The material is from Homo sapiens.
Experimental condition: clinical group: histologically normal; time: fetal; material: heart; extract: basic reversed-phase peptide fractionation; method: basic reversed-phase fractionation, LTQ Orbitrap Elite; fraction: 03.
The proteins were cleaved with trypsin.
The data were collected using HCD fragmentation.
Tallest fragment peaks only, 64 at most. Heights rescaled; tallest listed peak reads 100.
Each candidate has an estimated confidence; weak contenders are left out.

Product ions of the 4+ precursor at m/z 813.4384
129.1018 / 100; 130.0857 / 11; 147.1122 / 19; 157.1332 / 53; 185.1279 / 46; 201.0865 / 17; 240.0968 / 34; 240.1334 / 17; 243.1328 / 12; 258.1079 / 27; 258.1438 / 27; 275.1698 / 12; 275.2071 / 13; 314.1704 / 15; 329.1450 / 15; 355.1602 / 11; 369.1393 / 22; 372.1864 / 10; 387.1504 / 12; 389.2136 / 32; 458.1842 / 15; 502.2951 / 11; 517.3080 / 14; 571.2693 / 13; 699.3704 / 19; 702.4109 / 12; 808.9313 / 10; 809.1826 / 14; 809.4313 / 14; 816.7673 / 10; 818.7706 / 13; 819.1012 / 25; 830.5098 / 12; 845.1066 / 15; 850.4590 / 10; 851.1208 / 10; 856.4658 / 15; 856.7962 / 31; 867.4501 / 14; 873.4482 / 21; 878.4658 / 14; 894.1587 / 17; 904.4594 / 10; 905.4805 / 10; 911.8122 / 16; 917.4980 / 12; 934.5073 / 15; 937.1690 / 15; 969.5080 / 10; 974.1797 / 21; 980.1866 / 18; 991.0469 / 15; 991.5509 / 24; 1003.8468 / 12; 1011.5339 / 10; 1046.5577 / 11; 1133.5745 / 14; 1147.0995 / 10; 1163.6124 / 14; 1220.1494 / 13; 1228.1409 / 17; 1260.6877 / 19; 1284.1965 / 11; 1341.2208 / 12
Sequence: LAEQELIETSERVQ(+0.98)LLHSQNTSLINQKK - 70%; alternatively LAEQELIETSERVQLLHSQNTSLINQKK isolated at M+1 - 15%
The 1 Da shift has two readings: isotope or deamidation.
What each peak is (best match): 129.1018 (y1-H2O); 130.0857 (y1-NH3); 147.1122 (y1); 157.1332 (a2); 185.1279 (b2); 275.2071 (y2); 314.1704 (b3); 329.1450 (internal-AEQ); 369.1393 (internal-EQE-H2O); 387.1504 (internal-EQE); 458.1842 (internal-AEQE); 517.3080 (y4); 571.2693 (b5); 699.3704 (y12^2); 808.9313 (precursor-H2O^4); 809.1826 (precursor-NH3^4); 809.4313 (precursor-NH3^4 iso1); 818.7706 (y21^3); 819.1012 (y21^3 iso1); 830.5098 (y7); 856.4658 (y22^3); 856.7962 (y22^3 iso1); 894.1587 (y23^3); 917.4980 (y16-H2O^2); 937.1690 (y24^3); 1046.5577 (y27^3); 1260.6877 (y11); 1284.1965 (y22^2)